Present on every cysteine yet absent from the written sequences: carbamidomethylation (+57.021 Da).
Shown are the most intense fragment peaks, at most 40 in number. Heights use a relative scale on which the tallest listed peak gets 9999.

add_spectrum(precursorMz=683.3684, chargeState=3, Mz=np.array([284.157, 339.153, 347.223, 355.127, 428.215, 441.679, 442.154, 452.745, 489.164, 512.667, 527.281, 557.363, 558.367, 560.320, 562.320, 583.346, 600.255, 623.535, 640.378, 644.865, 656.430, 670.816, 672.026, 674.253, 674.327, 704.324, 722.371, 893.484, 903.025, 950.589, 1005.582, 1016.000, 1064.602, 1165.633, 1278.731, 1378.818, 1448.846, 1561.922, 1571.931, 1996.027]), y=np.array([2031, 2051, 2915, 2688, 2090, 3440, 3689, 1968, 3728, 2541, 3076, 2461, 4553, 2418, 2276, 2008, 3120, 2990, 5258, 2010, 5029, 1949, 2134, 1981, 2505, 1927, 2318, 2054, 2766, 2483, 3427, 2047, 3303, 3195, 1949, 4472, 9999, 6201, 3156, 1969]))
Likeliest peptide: DQENLAVITDHGVVPLLSK
Chance of being right: 0.90
PTMs: none; Elemental formula: C90H150N24O30; Theoretical neutral mass: 2047.0950 Da; Precursor error: -5.7 ppm; Share of listed intensity explained: 33%; Bonds covered: 8 of 18; Observed mass: 2047.083 Da; Residues the ladder does not order: D1-N4, A6-V7, D10-V13, P15-L16, L17-K19
Ion assignments: y3 (347.223), b3-H2O (355.127), y5 (557.363), b5 (600.255), y6 (656.430), y10 (1064.602), y11 (1165.633), y12 (1278.731), y14 (1448.846), y15 (1561.922)

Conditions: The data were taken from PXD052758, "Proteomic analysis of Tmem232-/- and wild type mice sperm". This one is from Mus musculus. Conditions of this sample: material: sperm from caudal epididymis; time: 8 weeks old; multiplexed genotypes: Tmem232 knockout and wild type. The peptides result from digestion with trypsin. Measured on timsTOF Pro. Fragments with a clear isotope pattern were recalculated as singly charged ions.